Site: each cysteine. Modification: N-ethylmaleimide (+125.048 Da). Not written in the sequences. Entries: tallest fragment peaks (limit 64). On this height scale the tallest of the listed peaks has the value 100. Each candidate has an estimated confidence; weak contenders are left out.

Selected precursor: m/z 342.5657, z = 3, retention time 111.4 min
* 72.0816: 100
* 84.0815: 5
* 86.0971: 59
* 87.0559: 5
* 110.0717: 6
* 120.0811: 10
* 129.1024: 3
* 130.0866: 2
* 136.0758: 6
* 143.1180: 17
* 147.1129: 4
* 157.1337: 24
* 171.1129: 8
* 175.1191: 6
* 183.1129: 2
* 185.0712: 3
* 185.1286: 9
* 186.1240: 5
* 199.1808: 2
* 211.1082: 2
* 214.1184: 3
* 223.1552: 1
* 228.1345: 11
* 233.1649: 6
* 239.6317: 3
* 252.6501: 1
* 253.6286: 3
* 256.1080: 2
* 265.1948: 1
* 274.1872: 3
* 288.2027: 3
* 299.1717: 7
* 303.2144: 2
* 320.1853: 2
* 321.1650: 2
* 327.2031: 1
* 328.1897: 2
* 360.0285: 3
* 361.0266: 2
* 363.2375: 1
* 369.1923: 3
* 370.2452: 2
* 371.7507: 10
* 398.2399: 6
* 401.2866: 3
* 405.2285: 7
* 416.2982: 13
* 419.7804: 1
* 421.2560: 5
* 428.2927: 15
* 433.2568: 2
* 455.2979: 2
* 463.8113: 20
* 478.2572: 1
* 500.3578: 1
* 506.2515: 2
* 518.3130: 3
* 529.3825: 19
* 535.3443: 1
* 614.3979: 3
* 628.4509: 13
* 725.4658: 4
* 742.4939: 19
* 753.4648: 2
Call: VALNVLLRK
Confidence in the match: very strong, 99%
Lower-ranked matches: none
Modifications: none; Theoretical neutral mass: 1024.6757 Da; Precursor error: -0.4 ppm; Matched intensity: 79%; Bond coverage: 8 of 8; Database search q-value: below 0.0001; Source protein: HEAT repeat-containing protein 1 homolog (Heatr1, Q9VM75); Residues: 1039-1047; Stretches of unproven order: none
Assigned peaks:
* 72.0816: 100 (imm(V))
* 84.0815: 5 (imm(K-NH3))
* 86.0971: 59 (imm(L/I))
* 87.0559: 5 (imm(N))
* 110.0717: 6 (?)
* 120.0811: 10 (?)
* 129.1024: 3 (y1-H2O+)
* 130.0866: 2 (y1-NH3+)
* 136.0758: 6 (?)
* 143.1180: 17 (a2+)
* 147.1129: 4 (y1+)
* 157.1337: 24 (int. AL-CO)
* 171.1129: 8 (b2+)
* 175.1191: 6 (?)
* 183.1129: 2 (?)
* 185.0712: 3 (?)
* 185.1286: 9 (int. AL)
* 186.1240: 5 (int. NV-CO)
* 199.1808: 2 (?)
* 211.1082: 2 (?)
* 214.1184: 3 (int. NV)
* 223.1552: 1 (?)
* 228.1345: 11 (int. LN)
* 233.1649: 6 (?)
* 239.6317: 3 (?)
* 252.6501: 1 (?)
* 253.6286: 3 (?)
* 256.1080: 2 (?)
* 265.1948: 1 (y4++)
* 274.1872: 3 (?)
* 288.2027: 3 (?)
* 299.1717: 7 (int. ALN)
* 303.2144: 2 (y2+)
* 320.1853: 2 (?)
* 321.1650: 2 (?)
* 327.2031: 1 (int. LNV)
* 328.1897: 2 (?)
* 360.0285: 3 (?)
* 361.0266: 2 (?)
* 363.2375: 1 (y6-NH3++)
* 369.1923: 3 (?)
* 370.2452: 2 (a4+)
* 371.7507: 10 (y6++)
* 398.2399: 6 (b4+)
* 401.2866: 3 (?)
* 405.2285: 7 (?)
* 416.2982: 13 (y3+)
* 419.7804: 1 (y7-NH3++)
* 421.2560: 5 (?)
* 428.2927: 15 (y7++)
* 433.2568: 2 (?)
* 455.2979: 2 (y8-NH3++)
* 463.8113: 20 (y8++)
* 478.2572: 1 (?)
* 500.3578: 1 (?)
* 506.2515: 2 (?)
* 518.3130: 3 (?)
* 529.3825: 19 (y4+)
* 535.3443: 1 (?)
* 614.3979: 3 (?)
* 628.4509: 13 (y5+)
* 725.4658: 4 (y6-NH3+)
* 742.4939: 19 (y6+)
* 753.4648: 2 (?)

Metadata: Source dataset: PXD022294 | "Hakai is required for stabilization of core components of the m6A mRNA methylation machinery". Source species: Drosophila melanogaster. Recorded for this sample: strain: S2R+; material: cells; genotype: control knockdown (lacZ dsRNA). Proteins were proteolysed with trypsin. Mass spectrometer: Q Exactive Plus. Fragmentation method: HCD.